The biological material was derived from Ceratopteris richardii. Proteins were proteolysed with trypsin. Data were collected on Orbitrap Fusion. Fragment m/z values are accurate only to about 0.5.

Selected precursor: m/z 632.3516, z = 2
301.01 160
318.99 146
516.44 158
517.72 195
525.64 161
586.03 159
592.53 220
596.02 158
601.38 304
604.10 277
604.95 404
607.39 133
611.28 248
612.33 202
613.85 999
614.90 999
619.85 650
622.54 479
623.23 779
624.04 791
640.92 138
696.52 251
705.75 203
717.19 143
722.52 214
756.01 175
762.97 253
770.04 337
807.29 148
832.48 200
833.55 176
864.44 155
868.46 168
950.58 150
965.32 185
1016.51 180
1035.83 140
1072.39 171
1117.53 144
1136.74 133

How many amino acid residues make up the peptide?
The peptide has 12 residues.

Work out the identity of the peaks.
301.01  b3
318.99  y3
604.10  y6
623.23  prec-18(2+)
717.19  b7 or y7
832.48  b8
864.44  y8
1016.51  b10
1117.53  b11

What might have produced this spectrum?
KGDVFLGDIATK (almost certain, 99%)

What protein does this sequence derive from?
Uncharacterized protein (KP509_06G054100, A0A8T2UKD7), residues 48 to 59.

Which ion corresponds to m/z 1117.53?
Identity of m/z 1117.53: b11 - the first 11 residues (KGDVFLGDIAT), charge 1+.

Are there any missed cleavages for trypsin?
1 missed: after K1.